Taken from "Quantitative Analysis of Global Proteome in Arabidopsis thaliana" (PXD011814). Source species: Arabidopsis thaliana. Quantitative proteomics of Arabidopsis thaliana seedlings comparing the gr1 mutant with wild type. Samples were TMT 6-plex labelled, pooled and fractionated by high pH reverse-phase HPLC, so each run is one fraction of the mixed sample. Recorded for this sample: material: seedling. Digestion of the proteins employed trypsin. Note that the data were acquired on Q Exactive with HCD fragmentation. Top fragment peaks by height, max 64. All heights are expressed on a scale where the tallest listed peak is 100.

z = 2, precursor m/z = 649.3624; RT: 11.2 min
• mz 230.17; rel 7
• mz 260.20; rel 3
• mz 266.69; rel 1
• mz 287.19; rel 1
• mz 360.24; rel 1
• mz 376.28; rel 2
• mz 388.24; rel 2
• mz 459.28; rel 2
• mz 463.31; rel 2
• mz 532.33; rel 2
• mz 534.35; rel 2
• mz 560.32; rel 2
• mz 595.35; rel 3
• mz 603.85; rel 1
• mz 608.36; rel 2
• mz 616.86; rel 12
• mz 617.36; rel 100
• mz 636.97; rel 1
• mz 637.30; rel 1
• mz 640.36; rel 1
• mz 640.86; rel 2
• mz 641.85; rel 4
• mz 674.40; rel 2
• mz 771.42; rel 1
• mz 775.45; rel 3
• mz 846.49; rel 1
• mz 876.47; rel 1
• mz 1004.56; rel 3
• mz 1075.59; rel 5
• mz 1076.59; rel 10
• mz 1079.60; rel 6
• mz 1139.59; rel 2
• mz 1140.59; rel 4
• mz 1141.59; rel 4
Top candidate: (tmt)-GTATGM(ox)ASK(tmt)
Estimated confidence: 90%
Mods: a TMT 6/10/11-plex tag on the N-terminus, oxidation on M6 and a TMT 6/10/11-plex tag on K9 | Monoisotopic mass: 1296.7113 Da | Cleavages seen: 7 of 8 | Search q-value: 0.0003 | Residues whose order the peaks leave open: G5-M6
What each peak is: p-CH4SO(2+) = 617.36, cleaved tag = 230.17, y6-CH4SO = 775.45, y3 = 534.35, y1 = 376.28, b4 = 560.32, y5-CH4SO = 674.40, y2 = 463.31, b3 = 459.28, p-NH3(2+) = 640.86, b2 = 388.24, a4 = 532.33, y7-CH4SO = 846.49, p-H2O(2+) = 640.36, b7-CH4SO = 771.42, a2 = 360.24, b1 = 287.19